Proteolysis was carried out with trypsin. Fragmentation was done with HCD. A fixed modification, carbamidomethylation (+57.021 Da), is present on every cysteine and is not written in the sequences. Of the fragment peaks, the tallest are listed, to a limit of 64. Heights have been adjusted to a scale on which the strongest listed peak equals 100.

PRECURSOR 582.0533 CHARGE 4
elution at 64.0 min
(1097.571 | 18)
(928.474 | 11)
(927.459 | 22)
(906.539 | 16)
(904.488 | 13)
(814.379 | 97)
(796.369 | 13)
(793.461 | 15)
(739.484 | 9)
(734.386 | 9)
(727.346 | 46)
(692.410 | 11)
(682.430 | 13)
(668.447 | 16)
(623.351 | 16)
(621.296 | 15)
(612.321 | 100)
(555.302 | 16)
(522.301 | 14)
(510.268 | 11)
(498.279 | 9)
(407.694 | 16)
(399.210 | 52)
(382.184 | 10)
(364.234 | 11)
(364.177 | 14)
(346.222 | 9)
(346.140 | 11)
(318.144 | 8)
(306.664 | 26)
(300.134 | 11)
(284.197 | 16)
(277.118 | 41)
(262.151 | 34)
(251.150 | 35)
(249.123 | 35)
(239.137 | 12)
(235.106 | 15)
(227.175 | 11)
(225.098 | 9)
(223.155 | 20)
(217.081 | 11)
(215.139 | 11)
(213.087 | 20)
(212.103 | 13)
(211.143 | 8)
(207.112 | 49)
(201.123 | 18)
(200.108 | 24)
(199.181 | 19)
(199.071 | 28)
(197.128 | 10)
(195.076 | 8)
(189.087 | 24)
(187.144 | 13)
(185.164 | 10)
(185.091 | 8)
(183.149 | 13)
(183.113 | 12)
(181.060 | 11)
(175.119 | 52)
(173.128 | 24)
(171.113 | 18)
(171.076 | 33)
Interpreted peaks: 175.119 (y1 +R); 262.151 (y2 +S); 399.210 (y3 +H); 200.108 (y3^2); 498.279 (y4 +V); 555.302 (y5 +G); 612.321 (y6 +G); 306.664 (y6^2); 727.346 (y7 +D); 364.177 (y7^2); 814.379 (y8 +S); 407.694 (y8^2); 927.459 (y9 +L); 1097.571 (y11 +GL); 217.081 (b2 +ES); 382.184 (y3-NH3); 796.369 (y8-H2O); 199.071 (b2-H2O); 346.140 (b3-H2O); 189.087 (a2); 171.113 (int IG); 173.128 (int LS-CO); 183.113 (int LS-H2O); 187.144 (int TL-CO); 197.128 (int TL-H2O); 199.181 (int LI-CO); 201.123 (int LS); 207.112 (int SF-CO); 215.139 (int TL); 223.155 (int LH-CO); 225.098 (int HS); 227.175 (int LI); 235.106 (int SF); 249.123 (int FE-CO); 251.150 (int LH); 277.118 (int FE); 284.197 (int LIG); 364.234 (int LHL)
Possible identities: {"ESFETGTLHLIGLLSDGGVHSR": "99%"}
Bond coverage: 11 of 21
Stretches of unproven order: E1-S2, F3-I11, G12-L13